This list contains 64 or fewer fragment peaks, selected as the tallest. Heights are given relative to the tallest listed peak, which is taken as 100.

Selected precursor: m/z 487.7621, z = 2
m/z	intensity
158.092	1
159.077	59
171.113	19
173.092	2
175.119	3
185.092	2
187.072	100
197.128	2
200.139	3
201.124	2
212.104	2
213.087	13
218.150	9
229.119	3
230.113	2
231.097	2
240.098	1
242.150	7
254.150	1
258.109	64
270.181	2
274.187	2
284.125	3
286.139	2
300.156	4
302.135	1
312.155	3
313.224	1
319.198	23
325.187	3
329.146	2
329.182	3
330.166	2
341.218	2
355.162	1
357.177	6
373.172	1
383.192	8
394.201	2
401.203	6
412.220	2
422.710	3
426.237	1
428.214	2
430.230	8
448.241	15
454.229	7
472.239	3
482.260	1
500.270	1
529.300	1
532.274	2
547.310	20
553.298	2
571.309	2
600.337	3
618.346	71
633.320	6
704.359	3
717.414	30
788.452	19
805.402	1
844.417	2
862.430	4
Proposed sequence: DAAVAVETAK (0.99)
PTMs: none
Elemental formula: C41H71N11O16
Monoisotopic mass: 973.5080 Da
Mass error: +1.7 ppm
Intensity explained: 88%
Backbone bonds with an ion: 7 of 9
Source protein: Corrinoid methyltransferase protein, putative (SPO2160, Q5LRG8)
Position in protein: 211-220
Observed mass: 973.510 Da
Order taken from the database: D1-A2, A9-K10
Peak labels:
y2	218.15
y3	319.20
y4	448.24
y5	547.31
y6	618.35
y7	717.41
y8	788.45
b2	187.07
b3	258.11
b4	357.18
b5	428.21
y2-18	200.14
y2-17	201.12
y4-18	430.23
y5-18	529.30
y6-18	600.34
b3-18	240.10
a2	159.08
a3	230.11
a4	329.18
int. AV	171.11
int. TA	173.09
int. ET-18	213.09
int. VE	229.12
int. ET	231.10
int. AAV	242.15
int. VAV	270.18
int. ETA-18	284.13
int. AVE	300.16
int. ETA	302.14
int. VET-18	312.16
int. VET	330.17
int. AVAV	341.22
int. AVET	401.20

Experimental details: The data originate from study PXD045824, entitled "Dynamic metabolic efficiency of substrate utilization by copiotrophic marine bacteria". Species in the dataset: Alteromonas macleodii and Ruegeria pomeroyi DSS-3. Experimental condition: strain: DSS-3; material: cells; medium: acetate. The peptides result from digestion with trypsin. The peptides were measured on Orbitrap Fusion.